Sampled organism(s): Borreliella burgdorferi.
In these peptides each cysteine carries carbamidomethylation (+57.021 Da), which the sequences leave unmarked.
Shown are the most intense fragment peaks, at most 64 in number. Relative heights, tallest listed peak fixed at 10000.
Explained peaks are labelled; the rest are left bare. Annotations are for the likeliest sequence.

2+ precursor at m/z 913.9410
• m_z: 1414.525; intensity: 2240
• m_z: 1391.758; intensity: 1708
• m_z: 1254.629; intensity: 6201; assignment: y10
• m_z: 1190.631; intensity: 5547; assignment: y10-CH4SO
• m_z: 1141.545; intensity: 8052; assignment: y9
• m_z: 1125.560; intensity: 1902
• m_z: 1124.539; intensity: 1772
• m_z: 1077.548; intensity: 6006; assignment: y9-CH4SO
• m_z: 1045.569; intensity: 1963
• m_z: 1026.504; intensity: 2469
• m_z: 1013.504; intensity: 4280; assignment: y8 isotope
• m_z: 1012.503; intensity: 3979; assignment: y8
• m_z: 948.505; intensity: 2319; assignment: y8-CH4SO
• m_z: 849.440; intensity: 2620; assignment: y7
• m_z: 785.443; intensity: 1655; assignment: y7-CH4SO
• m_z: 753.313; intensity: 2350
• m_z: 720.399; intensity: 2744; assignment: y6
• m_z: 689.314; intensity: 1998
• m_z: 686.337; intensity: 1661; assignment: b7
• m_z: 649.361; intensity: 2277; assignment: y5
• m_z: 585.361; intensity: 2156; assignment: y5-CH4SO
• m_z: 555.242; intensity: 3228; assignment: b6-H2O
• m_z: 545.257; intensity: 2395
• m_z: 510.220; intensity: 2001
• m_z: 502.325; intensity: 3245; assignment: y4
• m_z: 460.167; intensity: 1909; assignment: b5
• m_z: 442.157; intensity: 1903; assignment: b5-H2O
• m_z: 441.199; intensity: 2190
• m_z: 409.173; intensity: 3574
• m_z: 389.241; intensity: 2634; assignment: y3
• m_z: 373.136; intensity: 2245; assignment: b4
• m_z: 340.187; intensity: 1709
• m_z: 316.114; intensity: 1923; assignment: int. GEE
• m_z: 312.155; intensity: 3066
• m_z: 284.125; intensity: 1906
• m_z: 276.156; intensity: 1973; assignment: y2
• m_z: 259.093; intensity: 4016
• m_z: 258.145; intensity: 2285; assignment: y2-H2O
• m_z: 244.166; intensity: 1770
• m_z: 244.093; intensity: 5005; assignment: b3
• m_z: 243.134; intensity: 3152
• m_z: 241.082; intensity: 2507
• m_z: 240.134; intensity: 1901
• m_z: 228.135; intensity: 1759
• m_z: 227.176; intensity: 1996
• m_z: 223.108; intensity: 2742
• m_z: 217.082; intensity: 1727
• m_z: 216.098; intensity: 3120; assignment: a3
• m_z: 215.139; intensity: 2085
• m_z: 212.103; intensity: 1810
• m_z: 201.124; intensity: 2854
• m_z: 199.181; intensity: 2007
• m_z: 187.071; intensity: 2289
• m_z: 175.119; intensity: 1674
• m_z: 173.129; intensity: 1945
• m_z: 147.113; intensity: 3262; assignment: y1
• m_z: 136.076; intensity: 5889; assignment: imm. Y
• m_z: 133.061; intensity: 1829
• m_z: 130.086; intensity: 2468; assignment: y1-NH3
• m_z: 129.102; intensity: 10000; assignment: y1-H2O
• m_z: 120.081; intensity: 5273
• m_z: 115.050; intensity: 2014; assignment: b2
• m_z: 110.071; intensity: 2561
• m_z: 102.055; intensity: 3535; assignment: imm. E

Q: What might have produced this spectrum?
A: GGEESLIEYEAM(+15.99)ILEK
Estimated confidence: 0.99

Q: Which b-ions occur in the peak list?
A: b2, b3, b4, b5 and b7.

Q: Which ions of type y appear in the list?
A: y1, y2, y3, y4, y5, y6, y7, y8, y9 and y10.